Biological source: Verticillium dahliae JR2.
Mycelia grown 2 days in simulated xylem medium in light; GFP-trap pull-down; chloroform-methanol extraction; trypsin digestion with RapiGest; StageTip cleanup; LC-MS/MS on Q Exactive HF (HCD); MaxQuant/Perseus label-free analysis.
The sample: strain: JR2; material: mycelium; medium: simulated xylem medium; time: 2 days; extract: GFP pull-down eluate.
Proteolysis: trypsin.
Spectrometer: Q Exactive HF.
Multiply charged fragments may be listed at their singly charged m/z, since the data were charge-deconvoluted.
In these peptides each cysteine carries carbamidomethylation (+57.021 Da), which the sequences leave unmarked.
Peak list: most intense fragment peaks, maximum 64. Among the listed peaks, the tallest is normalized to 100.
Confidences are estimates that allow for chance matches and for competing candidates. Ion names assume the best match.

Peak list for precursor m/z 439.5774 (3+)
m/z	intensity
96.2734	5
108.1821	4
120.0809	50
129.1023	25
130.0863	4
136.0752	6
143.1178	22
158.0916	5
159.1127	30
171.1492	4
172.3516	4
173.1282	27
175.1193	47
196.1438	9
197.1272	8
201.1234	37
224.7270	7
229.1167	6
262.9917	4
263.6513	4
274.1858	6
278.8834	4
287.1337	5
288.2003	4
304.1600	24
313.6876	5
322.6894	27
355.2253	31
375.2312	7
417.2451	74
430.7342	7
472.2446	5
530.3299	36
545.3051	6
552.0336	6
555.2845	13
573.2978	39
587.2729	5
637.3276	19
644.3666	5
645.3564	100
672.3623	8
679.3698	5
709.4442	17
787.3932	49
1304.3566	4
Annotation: 645.3564 = y5 | 417.2451 = y3 | 787.3932 = b7 | 175.1193 = y1 | 573.2978 = b5 | 201.1234 = b2 | 530.3299 = y4 | 173.1282 = a2 | 304.1600 = y2 | 555.2845 = b5-H2O | 672.3623 = b6 | 545.3051 = a5 | 229.1167 = int DI | 287.1337 = y2-NH3 | 472.2446 = b4 | 158.0916 = y1-NH3
Candidates, best first: {"SLRDTVDIIER": "secure"}
Modified residues: none
Elemental formula: C55H97N17O20
Precursor mass error: +0.6 ppm
Matched intensity: 59%
Bonds covered: 8 of 10
Organism: Verticillium dahliae
Observed mass: 1315.710 Da
Residues the ladder does not order: S1-L2, R3-D4